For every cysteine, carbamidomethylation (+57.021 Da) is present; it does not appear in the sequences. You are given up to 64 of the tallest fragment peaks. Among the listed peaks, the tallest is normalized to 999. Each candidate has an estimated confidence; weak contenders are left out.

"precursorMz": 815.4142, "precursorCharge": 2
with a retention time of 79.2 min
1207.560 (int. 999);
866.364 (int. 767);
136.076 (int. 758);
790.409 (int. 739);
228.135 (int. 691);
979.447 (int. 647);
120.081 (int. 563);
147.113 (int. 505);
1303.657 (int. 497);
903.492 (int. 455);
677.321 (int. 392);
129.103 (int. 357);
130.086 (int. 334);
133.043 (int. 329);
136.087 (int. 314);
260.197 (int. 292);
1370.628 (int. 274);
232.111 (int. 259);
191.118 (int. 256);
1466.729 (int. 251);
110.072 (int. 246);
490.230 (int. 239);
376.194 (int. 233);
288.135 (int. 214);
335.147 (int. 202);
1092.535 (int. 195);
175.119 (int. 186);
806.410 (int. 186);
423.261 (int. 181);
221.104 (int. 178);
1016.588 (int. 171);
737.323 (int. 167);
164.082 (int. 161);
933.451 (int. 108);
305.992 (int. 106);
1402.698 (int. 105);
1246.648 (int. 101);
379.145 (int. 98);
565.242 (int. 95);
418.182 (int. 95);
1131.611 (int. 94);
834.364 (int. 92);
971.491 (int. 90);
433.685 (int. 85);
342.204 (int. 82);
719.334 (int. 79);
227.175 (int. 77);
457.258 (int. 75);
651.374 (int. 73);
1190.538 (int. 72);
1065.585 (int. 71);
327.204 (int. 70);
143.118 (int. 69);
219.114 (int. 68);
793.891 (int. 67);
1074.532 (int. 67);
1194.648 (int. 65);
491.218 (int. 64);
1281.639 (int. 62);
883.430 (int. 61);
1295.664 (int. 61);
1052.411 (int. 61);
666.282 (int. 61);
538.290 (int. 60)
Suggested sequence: [Delta:H(2)C(2)]-HGNTETAELLDYIK
Confidence: 75%
Measured neutral mass: 1628.814 Da
Peaks accounted for:
H immonium: 110.072
y1-H2O: 129.103
y1-NH3: 130.086
Y immonium: 136.076
a1: 136.087
y1: 147.113
b1: 164.082
b2: 221.104
int. LL: 227.175
y2: 260.197
b3: 335.147
int. LLD: 342.204
b4-H2O: 418.182
y3: 423.261
b8²⁺: 433.685
b9²⁺: 490.230
y4: 538.290
b5: 565.242
y5: 651.374
b6: 666.282
b7: 737.323
precursor-H2O²⁺: 806.410
b8: 866.364
b9: 979.447
y9: 1065.585
b10-H2O: 1074.532
b10: 1092.535
b11-NH3: 1190.538
b11: 1207.560
y11: 1295.664
b12: 1370.628
y13: 1466.729

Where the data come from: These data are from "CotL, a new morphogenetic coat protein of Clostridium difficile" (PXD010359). Sample: Clostridioides difficile 630. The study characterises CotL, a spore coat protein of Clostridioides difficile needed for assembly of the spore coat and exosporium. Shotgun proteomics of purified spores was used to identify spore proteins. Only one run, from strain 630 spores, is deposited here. Spore protein pellets in 8 M urea/100 mM NH4HCO3, sonicated, reduced (TCEP), alkylated (iodoacetamide), digested with Lys-C then trypsin, C18 desalted; nLC-1000 coupled to Q Exactive HF, DDA. Proteolytic enzyme: trypsin. The measurements used Q Exactive HF as the mass spectrometer and HCD for fragmentation.